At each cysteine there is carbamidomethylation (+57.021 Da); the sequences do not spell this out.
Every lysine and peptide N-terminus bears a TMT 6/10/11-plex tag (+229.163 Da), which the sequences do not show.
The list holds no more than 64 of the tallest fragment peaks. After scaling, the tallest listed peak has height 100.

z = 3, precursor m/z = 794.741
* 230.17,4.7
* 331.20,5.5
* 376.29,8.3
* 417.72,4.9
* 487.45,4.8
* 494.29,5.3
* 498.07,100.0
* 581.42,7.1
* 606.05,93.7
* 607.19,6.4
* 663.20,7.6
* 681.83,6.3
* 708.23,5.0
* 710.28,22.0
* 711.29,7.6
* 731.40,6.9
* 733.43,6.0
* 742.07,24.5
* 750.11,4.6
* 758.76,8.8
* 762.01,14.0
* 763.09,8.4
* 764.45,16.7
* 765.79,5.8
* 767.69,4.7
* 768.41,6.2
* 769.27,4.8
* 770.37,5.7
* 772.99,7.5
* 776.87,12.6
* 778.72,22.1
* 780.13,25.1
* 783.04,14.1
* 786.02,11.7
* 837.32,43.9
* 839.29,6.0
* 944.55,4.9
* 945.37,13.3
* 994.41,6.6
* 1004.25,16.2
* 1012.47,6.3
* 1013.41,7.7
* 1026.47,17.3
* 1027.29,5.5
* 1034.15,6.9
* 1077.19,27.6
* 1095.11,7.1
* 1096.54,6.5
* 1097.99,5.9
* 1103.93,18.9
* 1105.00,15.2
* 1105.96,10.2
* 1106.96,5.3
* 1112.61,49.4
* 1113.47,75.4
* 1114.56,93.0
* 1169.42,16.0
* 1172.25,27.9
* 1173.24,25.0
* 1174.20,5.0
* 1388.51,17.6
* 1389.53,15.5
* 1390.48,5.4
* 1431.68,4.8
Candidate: TYSESPYDTDCTKK 0.99
Mods: only the fixed ones
Elemental formula: C95[13C]12H167N20[15N]3O35S
Monoisotopic mass: 2381.2029 Da
Explained intensity: 43%
Cleavages seen: 10 of 13
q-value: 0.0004
Source protein: Coiled-coil domain-containing protein 186 (CCDC186, Q7Z3E2)
Location: 135-148
Peaks accounted for:
- 376.29: y1
- 733.43: y2
- 417.72: y3²⁺
- 994.41: y4
- 498.07: y4²⁺
- 606.05: y6²⁺
- 663.20: y7²⁺
- 837.32: y10²⁺
- 945.37: y12²⁺
- 1026.47: y13²⁺
- 331.20: b1
- 494.29: b2
- 581.42: b3
- 710.28: b4
- 1172.25: b8
- 1388.51: b10
- 1004.25: b13²⁺
- 765.79: b11-H2O²⁺
- 711.29: b4 isotope
- 1173.24: b8 isotope
- 1389.53: b10 isotope

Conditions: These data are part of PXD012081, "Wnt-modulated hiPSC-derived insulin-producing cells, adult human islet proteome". Organism(s): Homo sapiens. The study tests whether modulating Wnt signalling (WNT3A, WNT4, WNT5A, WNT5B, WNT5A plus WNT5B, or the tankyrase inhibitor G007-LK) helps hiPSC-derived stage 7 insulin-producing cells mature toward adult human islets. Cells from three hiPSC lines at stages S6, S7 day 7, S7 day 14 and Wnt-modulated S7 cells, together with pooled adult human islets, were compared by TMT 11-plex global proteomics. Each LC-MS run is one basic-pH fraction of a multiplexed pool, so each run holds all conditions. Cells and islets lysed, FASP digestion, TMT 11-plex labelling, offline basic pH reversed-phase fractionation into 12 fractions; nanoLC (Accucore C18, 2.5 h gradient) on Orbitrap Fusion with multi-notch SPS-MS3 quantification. Conditions of this sample: run type: fraction series; material: hiPSC-derived pancreatic endocrine cells and adult pancreatic islets (mixed in TMT pool); extract: basic pH reversed-phase peptide fraction. The proteins were cleaved with trypsin. The mass spectrometer used was Orbitrap Fusion, with CID as the fragmentation method. MS2 resolution: low (0.5 m/z tolerance).